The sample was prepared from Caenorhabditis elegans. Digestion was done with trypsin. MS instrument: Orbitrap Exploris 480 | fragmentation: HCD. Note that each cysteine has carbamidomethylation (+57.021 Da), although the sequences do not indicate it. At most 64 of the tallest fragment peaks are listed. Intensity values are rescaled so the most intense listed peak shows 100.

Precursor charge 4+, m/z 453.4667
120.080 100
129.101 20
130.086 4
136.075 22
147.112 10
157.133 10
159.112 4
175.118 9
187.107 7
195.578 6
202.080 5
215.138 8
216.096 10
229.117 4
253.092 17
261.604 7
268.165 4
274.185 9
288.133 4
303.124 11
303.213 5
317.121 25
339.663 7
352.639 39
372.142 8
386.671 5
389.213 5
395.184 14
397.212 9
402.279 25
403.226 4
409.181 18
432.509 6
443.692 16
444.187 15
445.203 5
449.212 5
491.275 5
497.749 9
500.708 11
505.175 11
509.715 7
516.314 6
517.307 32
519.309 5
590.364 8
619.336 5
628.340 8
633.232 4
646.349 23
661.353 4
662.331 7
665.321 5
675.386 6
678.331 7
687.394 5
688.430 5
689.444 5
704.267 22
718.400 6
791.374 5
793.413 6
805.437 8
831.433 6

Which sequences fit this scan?
HDHDQAISNFEDVRK (secure, 99%)

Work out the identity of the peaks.
120.080: imm(F), 352.639: b_6 2+, 517.307: y_4, 402.279: y_3, 317.121: b_5 2+, 646.349: y_5, 704.267: b_6, 129.101: y_1-H2O, 409.181: b_7 2+, 253.092: b_2, 443.692: b_8-H2O 2+, 444.187: b_8-NH3 2+, 500.708: b_9-H2O 2+, 505.175: b_4, 147.112: y_1, 497.749: y_8 2+, 397.212: y_6 2+, 628.340: y_5-H2O, 372.142: b_3-H2O, 509.715: b_9 2+, 793.413: y_6, 195.578: b_3 2+, 449.212: precursor-NH3 4+, 202.080: SN internal, 303.213: y_2, 633.232: b_5, 130.086: y_1-NH3

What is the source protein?
Cell division cycle protein 23 homolog (mat-3, Q19294), residues 346 to 360.

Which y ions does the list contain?
y1, y2, y3, y4, y5, y6 and y8.

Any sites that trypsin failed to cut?
1 missed: after R14.